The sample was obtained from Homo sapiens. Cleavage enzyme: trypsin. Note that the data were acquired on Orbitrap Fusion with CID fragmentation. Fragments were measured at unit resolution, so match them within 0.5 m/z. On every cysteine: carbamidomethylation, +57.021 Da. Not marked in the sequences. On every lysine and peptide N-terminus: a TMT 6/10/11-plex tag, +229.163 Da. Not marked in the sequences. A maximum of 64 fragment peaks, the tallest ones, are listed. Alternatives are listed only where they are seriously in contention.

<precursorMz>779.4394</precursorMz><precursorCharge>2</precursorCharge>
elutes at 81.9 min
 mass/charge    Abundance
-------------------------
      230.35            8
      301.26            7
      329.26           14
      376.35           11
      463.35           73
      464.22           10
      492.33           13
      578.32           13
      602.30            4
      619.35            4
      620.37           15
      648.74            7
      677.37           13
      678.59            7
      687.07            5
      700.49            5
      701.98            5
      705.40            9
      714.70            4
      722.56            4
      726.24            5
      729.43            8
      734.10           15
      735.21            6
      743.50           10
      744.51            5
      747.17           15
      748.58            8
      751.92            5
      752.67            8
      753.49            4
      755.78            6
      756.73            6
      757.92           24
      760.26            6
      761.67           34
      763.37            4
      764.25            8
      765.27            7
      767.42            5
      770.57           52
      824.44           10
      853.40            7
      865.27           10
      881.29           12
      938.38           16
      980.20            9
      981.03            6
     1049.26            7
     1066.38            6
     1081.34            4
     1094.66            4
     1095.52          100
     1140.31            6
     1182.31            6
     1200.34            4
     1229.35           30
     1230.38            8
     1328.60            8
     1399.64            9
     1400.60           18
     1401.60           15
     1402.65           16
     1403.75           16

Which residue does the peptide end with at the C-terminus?
K, lysine.

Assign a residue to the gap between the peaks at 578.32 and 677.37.
Delta = 99.05; match: valine (V) (residue mass 99.07).

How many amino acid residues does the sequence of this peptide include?
Number of residues: 9.

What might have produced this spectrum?
VYQNFVDSK
Confidence in the match: 0.99

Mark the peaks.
[(301.26, "a1"), (329.26, "b1"), (376.35, "y1"), (463.35, "y2"), (492.33, "b2"), (578.32, "y3"), (602.30, "b3-18"), (620.37, "b3"), (677.37, "y4"), (770.57, "prec-18^2"), (824.44, "y5"), (853.40, "a5"), (881.29, "b5"), (938.38, "y6"), (1066.38, "y7"), (1095.52, "b7"), (1229.35, "y8"), (1230.38, "y8+i")]